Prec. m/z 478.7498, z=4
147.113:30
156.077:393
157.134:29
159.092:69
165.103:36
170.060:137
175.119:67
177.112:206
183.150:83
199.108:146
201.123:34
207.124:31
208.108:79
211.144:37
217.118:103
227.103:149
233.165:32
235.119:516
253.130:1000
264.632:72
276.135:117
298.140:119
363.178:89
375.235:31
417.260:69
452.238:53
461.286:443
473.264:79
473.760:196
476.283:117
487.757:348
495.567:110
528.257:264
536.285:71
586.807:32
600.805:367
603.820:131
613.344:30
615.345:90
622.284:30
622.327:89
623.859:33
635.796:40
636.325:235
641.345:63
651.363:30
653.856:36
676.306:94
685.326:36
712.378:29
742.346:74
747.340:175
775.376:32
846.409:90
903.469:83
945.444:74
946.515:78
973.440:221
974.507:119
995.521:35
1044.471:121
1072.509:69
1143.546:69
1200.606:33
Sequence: KVGGERFEAPEALFQPH (high)
Mass error: +3.2 ppm
Explained intensity: 50%
Cleavages seen: 8 of 16
Protein match: Actin-related protein 2 (Actr2, P61161)
Stretches of unproven order: K1-E8, F14-Q15
Fragment assignments:
147.113:30 "n/a"
156.077:393 "y1"
157.134:29 "n/a"
159.092:69 "n/a"
165.103:36 "n/a"
170.060:137 "n/a"
175.119:67 "n/a"
177.112:206 "n/a"
183.150:83 "n/a"
199.108:146 "n/a"
201.123:34 "n/a"
207.124:31 "n/a"
208.108:79 "n/a"
211.144:37 "b2-NH3"
217.118:103 "n/a"
227.103:149 "n/a"
233.165:32 "n/a"
235.119:516 "y2-H2O"
253.130:1000 "y2"
264.632:72 "y4^2"
276.135:117 "n/a"
298.140:119 "int. EAP"
363.178:89 "y3-H2O"
375.235:31 "n/a"
417.260:69 "n/a"
452.238:53 "b8^2"
461.286:443 "n/a"
473.264:79 "n/a"
473.760:196 "n/a"
476.283:117 "n/a"
487.757:348 "b9^2"
495.567:110 "n/a"
528.257:264 "y4"
536.285:71 "b10^2"
586.807:32 "n/a"
600.805:367 "b11^2"
603.820:131 "n/a"
613.344:30 "n/a"
615.345:90 "n/a"
622.284:30 "n/a"
622.327:89 "n/a"
623.859:33 "n/a"
635.796:40 "n/a"
636.325:235 "b12^2"
641.345:63 "y5"
651.363:30 "n/a"
653.856:36 "n/a"
676.306:94 "n/a"
685.326:36 "n/a"
712.378:29 "y6"
742.346:74 "n/a"
747.340:175 "n/a"
775.376:32 "n/a"
846.409:90 "n/a"
903.469:83 "b8"
945.444:74 "n/a"
946.515:78 "a9"
973.440:221 "n/a"
974.507:119 "b9"
995.521:35 "n/a"
1044.471:121 "n/a"
1072.509:69 "n/a"
1143.546:69 "n/a"
1200.606:33 "b11"

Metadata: Enzyme field: none; sample not digested. Spectra from Q Exactive.